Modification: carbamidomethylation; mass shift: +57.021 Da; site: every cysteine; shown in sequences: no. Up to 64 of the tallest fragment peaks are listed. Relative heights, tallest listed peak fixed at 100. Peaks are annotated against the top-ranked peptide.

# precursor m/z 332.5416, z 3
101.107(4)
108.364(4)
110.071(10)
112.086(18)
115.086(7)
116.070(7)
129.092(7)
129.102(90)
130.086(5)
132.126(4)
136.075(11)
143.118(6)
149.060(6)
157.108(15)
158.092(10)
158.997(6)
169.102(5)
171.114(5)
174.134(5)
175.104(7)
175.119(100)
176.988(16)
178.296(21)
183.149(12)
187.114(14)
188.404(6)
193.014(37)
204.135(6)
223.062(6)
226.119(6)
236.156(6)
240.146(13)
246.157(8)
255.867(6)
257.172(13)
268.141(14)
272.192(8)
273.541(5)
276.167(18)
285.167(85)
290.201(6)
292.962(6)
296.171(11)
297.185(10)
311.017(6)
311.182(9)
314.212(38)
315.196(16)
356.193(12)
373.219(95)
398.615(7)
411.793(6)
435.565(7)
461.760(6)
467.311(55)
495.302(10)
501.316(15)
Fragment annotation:
ion	m/z
immonium K	101.107
immonium R-NH3	112.086
y1-H2O	157.108
y1-NH3	158.092
y1	175.119
y3(2+)	187.114
internal QP	226.119
a2	257.172
b2-NH3	268.141
y2	276.167
b2	285.167
y3-NH3	356.193
y3	373.219
a4	467.311
b4	495.302
y4	501.316
Candidate peptides: {"RQPLKPTR": "99%"}
PTMs: none | Chemical formula: C43H78N16O11 | Calculated mass: 994.6036 Da | Matched intensity: 51% | Bond coverage: 5 of 7 | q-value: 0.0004

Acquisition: The sample was sourced from Homo sapiens. Digestion protease: trypsin. Spectrometer: Orbitrap Fusion Lumos.